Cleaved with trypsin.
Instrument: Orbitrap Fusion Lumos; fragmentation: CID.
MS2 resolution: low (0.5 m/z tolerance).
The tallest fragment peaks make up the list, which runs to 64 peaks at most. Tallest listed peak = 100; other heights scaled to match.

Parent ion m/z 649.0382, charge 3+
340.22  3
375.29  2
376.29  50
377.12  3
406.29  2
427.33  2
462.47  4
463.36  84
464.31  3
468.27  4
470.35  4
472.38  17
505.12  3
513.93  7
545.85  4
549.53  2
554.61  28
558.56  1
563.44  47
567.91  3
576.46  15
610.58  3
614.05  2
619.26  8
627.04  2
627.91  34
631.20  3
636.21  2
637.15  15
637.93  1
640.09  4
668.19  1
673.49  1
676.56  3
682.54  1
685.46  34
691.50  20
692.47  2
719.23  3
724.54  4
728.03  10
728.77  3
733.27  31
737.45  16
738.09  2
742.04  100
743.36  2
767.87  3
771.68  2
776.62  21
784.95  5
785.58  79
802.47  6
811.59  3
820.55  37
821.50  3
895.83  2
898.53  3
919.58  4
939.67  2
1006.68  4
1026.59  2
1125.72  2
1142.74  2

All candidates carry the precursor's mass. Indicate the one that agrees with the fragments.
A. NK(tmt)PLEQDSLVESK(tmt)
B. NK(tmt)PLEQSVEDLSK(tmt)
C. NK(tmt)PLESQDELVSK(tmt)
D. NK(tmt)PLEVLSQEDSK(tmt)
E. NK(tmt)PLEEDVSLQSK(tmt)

B fits best. Matching b and y ions: 15 for A, 23 for B, 16 for C, 10 for D and 11 for E.

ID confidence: firm
Fragment annotation:
| m/z | ion |
|---|---|
| 376.29 | y1 |
| 463.36 | y2 |
| 576.46 | y3 |
| 691.50 | y4 |
| 820.55 | y5 |
| 919.58 | y6 |
| 1006.68 | y7 |
| 567.91 | y8 2+ |
| 737.45 | y11 2+ |
| 472.38 | b2 |
| 682.54 | b4 |
| 811.59 | b5 |
| 939.67 | b6 |
| 470.35 | b6 2+ |
| 1026.59 | b7 |
| 513.93 | b7 2+ |
| 1125.72 | b8 |
| 563.44 | b8 2+ |
| 627.91 | b9 2+ |
| 685.46 | b10 2+ |
| 742.04 | b11 2+ |
| 785.58 | b12 2+ |
| 802.47 | y5-H2O |
| 554.61 | b8-H2O 2+ |
| 776.62 | b12-H2O 2+ |
| 377.12 | y1 iso1 |
| 464.31 | y2 iso1 |
| 692.47 | y4 iso1 |
| 821.50 | y5 iso1 |